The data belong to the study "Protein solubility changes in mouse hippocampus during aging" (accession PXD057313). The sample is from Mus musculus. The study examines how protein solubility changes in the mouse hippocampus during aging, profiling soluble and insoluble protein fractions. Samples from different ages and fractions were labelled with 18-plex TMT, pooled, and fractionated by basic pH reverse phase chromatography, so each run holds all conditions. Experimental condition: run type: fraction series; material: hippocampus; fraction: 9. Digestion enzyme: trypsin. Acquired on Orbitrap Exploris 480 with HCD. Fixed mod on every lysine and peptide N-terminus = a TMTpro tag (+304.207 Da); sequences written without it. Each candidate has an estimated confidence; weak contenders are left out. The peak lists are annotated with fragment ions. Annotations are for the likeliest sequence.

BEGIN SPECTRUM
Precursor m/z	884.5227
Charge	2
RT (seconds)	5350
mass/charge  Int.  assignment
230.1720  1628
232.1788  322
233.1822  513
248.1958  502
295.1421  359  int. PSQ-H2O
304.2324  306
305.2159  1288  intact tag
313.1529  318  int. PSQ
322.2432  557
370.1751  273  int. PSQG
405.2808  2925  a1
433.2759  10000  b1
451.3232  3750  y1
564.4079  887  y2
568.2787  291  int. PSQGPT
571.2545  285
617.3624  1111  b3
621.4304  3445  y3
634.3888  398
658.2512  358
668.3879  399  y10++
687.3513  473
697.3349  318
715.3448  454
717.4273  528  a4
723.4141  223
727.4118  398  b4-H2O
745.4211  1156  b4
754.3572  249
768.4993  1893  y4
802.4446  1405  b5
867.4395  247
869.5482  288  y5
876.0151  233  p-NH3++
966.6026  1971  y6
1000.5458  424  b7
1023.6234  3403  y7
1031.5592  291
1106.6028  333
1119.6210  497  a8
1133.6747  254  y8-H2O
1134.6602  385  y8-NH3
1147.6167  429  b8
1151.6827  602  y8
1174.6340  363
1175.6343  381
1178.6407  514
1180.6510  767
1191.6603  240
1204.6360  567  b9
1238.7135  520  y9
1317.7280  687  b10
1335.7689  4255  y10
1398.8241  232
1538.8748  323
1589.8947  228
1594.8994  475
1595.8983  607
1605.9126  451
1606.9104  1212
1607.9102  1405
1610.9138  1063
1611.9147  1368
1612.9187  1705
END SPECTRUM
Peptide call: QPSQGPTFGIK
Match probability: 0.99
Mass error: +7.5 ppm
Share of listed intensity explained: 71%
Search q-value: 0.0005
Protein match: C-1-tetrahydrofolate synthase, cytoplasmic (Mthfd1, Q922D8)
Position in protein: 411-421
Species: Mus musculus
Measured neutral mass: 1767.031 Da